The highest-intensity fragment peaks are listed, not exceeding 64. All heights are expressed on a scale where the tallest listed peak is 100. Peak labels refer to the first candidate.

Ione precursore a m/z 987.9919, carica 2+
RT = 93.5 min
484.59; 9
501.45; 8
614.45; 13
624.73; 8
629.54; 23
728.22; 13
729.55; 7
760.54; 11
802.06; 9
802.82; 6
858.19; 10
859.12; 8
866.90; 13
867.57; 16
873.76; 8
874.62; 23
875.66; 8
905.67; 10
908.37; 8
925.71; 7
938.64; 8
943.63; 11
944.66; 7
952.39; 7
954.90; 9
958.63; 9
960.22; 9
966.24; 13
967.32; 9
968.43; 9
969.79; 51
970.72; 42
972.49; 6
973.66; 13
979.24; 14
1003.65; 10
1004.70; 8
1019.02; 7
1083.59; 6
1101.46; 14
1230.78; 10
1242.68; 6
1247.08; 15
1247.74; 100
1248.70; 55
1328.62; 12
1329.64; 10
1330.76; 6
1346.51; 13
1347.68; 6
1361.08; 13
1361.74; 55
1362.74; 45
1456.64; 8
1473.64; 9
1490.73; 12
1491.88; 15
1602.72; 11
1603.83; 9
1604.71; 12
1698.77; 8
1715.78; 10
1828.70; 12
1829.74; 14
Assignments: 501.45: y4; 614.45: b5; 624.73: y11++; 629.54: y6; 728.22: b6; 760.54: y7; 866.90: y15++; 874.62: y8; 875.66: y8 iso1; 972.49: b8; 979.24: prec-H2O++; 1003.65: y9; 1004.70: y9 iso1; 1083.59: b9-H2O; 1101.46: b9; 1247.74: y11; 1248.70: y11 iso1; 1328.62: b11-H2O; 1329.64: b11-H2O iso1; 1346.51: b11; 1347.68: b11 iso1; 1361.74: y12; 1362.74: y12 iso1; 1456.64: b13-H2O; 1473.64: y13-NH3; 1490.73: y13; 1602.72: b14; 1698.77: b15-NH3; 1715.78: b15
Shortlist:
- EIELENPFENMGAQLLK, 99%
Mods: none
Formula: C87H139N21O29S
Cleavages seen: 11 of 16
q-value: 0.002
Organism: Borreliella burgdorferi
Measured neutral mass: 1973.969 Da

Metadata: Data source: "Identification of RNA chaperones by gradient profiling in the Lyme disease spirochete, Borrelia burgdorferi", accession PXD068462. The sample material stems from Borreliella burgdorferi. The sample: run type: fraction series; strain: B31-5A4; material: cell lysate; medium: BSK-II medium; extract: glycerol gradient 10-40% fraction; fraction: fraction 2. The protease here was trypsin. These are CID spectra acquired on LTQ Orbitrap Velos. Fragment m/z values are accurate only to about 0.5.